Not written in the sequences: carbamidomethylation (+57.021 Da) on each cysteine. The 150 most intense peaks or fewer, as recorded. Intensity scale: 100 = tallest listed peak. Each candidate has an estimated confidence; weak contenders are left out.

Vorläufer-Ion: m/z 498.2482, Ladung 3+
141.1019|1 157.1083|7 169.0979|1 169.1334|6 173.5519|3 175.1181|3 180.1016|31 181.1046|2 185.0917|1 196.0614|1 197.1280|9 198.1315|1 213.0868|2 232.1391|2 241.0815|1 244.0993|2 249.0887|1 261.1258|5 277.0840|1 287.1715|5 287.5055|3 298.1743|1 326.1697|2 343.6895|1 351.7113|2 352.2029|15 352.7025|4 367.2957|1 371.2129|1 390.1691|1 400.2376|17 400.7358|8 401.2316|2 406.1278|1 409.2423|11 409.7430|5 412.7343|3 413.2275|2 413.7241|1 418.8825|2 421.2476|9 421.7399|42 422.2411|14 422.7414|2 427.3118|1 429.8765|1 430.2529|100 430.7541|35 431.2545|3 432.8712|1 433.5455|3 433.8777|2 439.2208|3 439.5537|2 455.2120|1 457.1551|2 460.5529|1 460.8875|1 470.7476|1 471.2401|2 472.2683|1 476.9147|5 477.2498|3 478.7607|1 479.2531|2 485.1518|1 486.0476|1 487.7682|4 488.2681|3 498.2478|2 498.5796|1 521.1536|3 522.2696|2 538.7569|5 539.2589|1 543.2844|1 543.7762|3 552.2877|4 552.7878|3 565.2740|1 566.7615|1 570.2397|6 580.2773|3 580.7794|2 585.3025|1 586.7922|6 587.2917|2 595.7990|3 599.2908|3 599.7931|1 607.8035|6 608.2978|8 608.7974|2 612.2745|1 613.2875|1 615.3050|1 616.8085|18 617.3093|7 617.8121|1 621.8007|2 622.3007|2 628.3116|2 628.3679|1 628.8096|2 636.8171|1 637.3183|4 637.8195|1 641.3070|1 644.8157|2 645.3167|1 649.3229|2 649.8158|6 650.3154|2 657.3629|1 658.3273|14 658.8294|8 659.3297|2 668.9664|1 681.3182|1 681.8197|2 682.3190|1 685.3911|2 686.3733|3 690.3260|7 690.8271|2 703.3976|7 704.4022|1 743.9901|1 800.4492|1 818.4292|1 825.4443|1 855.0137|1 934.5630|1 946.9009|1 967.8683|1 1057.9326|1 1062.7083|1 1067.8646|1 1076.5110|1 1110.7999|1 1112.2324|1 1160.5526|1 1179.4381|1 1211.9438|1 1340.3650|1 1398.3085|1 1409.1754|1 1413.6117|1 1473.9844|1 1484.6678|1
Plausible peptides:
1. LM[+15.9949]EEDPAFRRGR	99%
Mods: oxidation on M2; Chemical formula: C62H101N21O20S; Monoisotopic mass: 1491.7252 Da; Precursor mass error: -1.7 ppm; Backbone bonds with an ion: 7 of 11; Protein match: Kinesin-like protein KIF1C (KIF1C, O43896); Location: 927-938
Ion assignments:
- 175.1181: y1
- 232.1391: y2
- 430.2529: y7^2+
- 487.7682: y8^2+
- 552.2877: y9^2+
- 616.8085: y10^2+
- 690.3260: y11^2+
- 460.5529: y11^3+
- 261.1258: b2
- 390.1691: b3
- 157.1083: y1-18
- 371.2129: y3-17
- 421.7399: y7-17^2+
- 478.7607: y8-18^2+
- 479.2531: y8-17^2+
- 543.2844: y9-18^2+
- 543.7762: y9-17^2+
- 607.8035: y10-18^2+
- 608.2978: y10-17^2+
- 658.3273: y11-64^2+
- 681.3182: y11-18^2+
- 197.1280: b2-64
- 326.1697: b3-64
- 455.2120: b4-64
- 570.2397: b5-64
- 622.3007: b10-18^2+
- 476.9147: parent-64^3+
- 498.2478: parent^3+
- 141.1019: int. PA-28
- 169.0979: int. PA
- 185.0917: int. DP-28
- 213.0868: int. DP
- 249.0887: int. M[+15.9949]E-28
- 277.0840: int. M[+15.9949]E
- 406.1278: int. M[+15.9949]EE
- 472.2683: int. PAFR
- 521.1536: int. M[+15.9949]EED
- 628.3679: int. PAFRR
- 685.3911: int. PAFRRG
- 198.1315: b2-64 M+1
- 422.2411: y7-17^2+ M+1
- 422.7414: y7-17^2+ M+2
- 430.7541: y7^2+ M+1
- 431.2545: y7^2+ M+2
- 460.8875: y11^3+ M+1
- 477.2498: parent-64^3+ M+1
- 488.2681: y8^2+ M+1
- 498.5796: parent^3+ M+1
- 552.7878: y9^2+ M+1
- 608.7974: y10-17^2+ M+1
- 617.3093: y10^2+ M+1
- 617.8121: y10^2+ M+2
- 658.8294: y11-64^2+ M+1
- 659.3297: y11-64^2+ M+2
- 681.8197: y11-18^2+ M+1
- 682.3190: y11-18^2+ M+2
- 690.8271: y11^2+ M+1

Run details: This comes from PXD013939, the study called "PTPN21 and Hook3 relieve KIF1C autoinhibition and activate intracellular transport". Organism(s): Homo sapiens. Experimental condition: material: purified recombinant KIF1C-GFP; treatment: none (KIF1C alone); salt: 150 mM NaCl. Enzymatic digestion was performed using trypsin. Data acquired on Orbitrap Fusion.